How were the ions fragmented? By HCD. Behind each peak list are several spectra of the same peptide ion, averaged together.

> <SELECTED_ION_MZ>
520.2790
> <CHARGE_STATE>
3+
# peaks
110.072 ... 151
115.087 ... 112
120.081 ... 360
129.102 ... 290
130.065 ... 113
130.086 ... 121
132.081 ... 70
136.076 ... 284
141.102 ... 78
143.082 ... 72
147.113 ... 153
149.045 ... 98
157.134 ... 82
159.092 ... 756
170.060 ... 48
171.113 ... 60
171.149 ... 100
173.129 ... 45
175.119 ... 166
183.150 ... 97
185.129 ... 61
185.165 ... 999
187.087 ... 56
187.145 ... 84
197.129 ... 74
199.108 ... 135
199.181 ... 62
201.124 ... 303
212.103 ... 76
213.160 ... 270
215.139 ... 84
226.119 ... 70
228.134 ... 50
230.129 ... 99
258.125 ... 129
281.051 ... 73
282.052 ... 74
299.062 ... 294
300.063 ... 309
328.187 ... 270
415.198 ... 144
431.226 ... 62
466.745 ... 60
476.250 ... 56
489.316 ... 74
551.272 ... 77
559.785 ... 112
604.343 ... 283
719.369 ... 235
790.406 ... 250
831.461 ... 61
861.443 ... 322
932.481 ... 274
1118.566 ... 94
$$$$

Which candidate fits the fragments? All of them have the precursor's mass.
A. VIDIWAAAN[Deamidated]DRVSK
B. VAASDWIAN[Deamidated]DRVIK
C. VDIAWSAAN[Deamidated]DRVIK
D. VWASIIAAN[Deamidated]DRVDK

Selected: A, VIDIWAAAN[Deamidated]DRVSK.

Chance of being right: 99%
Assignments: 147.113 = y1 | 489.316 = y4 | 604.343 = y5 | 719.369 = y6 | 790.406 = y7 | 861.443 = y8 | 431.226 = y8^2+ | 932.481 = y9 | 466.745 = y9^2+ | 1118.566 = y10 | 559.785 = y10^2+ | 213.160 = b2 | 328.187 = b3 | 129.102 = y1-H2O | 130.086 = y1-NH3 | 551.272 = y10-NH3^2+ | 185.165 = a2 | 115.087 = internal-AA-CO | 143.082 = internal-AA | 230.129 = internal-WA-CO | 258.125 = internal-WA | 415.198 = internal-DIW | 159.092 = imm. W